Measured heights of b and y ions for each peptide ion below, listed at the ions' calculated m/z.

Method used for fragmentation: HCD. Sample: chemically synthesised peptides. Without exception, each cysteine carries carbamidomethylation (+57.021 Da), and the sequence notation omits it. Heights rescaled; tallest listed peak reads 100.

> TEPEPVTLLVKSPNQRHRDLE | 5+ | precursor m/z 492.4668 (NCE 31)
148.060 2 (y1); 231.098 27 (b2); 328.150 7 (b3); 457.193 18 (b4)
460.576 14 (y11+++); 493.599 8 (y12+++); 531.294 33 (y13+++); 534.271 2 (y8++)
554.246 15 (b5); 568.988 23 (y14+++); 582.797 25 (y9++); 597.332 3 (b16+++)
602.671 34 (y15+++); 626.313 50 (y10++); 635.694 5 (y16+++); 653.314 3 (b6)
668.045 18 (y17+++); 669.331 3 (y5); 690.361 100 (y11++); 739.895 73 (y12++)
796.437 60 (y13++); 852.979 8 (y14++); 895.494 2 (b16++); 903.503 12 (y15++)
953.037 4 (y16++)

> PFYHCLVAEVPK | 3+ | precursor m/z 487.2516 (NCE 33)
147.113 14 (y1); 244.166 100 (y2); 245.128 7 (b2); 272.160 1 (y5++)
273.129 9 (b4++); 343.234 11 (y3); 353.144 34 (b5++); 408.192 5 (b3)
409.686 17 (b6++); 458.252 1 (y8++); 459.221 10 (b7++); 472.277 5 (y4)
494.739 6 (b8++); 526.781 13 (y9++); 543.314 24 (y5); 545.251 11 (b4)
559.260 6 (b9++); 608.313 5 (y10++); 642.382 17 (y6); 681.847 9 (y11++)
705.281 11 (b5); 755.466 5 (y7); 818.365 9 (b6); 915.497 6 (y8)
917.434 5 (b7); 988.471 4 (b8); 1052.556 1 (y9); 1117.514 6 (b9)

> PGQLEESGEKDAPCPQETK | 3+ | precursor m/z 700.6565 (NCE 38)
147.113 27 (y1); 155.081 26 (b2); 248.160 30 (y2); 283.140 84 (b3)
396.224 17 (b4); 525.267 13 (b5); 587.282 10 (y10++); 602.314 100 (y5)
723.830 12 (y13++); 762.345 14 (y6); 859.398 51 (y7); 909.415 11 (y16++)
930.435 27 (y8); 1001.955 8 (y18++); 1045.462 18 (y9)

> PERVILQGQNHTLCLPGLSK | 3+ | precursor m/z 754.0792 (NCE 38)
147.113 58 (y1); 227.103 22 (b2); 234.145 100 (y2); 383.204 30 (b3)
501.303 69 (y5); 595.356 27 (b5); 636.844 18 (b11++); 687.368 51 (b12++)
708.440 25 (b6); 743.910 28 (b13++); 823.925 52 (b14++); 836.499 29 (b7)
880.467 23 (b15++); 988.550 21 (y9); 1021.579 19 (b9); 1135.622 44 (b10)

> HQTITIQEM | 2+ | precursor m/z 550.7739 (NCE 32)
150.058 100 (y1); 266.125 58 (b2); 291.156 14 (b5++); 367.172 18 (b3)
407.159 9 (y3); 476.248 15 (b8++); 480.257 26 (b4); 581.304 81 (b5)
694.388 44 (b6); 822.447 43 (b7); 951.489 14 (b8)

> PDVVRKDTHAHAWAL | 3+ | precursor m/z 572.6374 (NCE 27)
132.102 47 (y1); 203.139 36 (y2); 213.087 13 (b2); 389.218 5 (y3)
405.727 6 (b7++); 453.733 7 (y8++); 524.780 5 (b9++); 560.299 7 (b10++)
628.828 21 (b11++); 664.347 100 (b12++); 752.413 8 (y13++); 757.387 72 (b13++)
792.905 87 (b14++); 809.926 17 (y14++); 810.447 23 (b7); 911.495 8 (b8)
1119.591 4 (b10)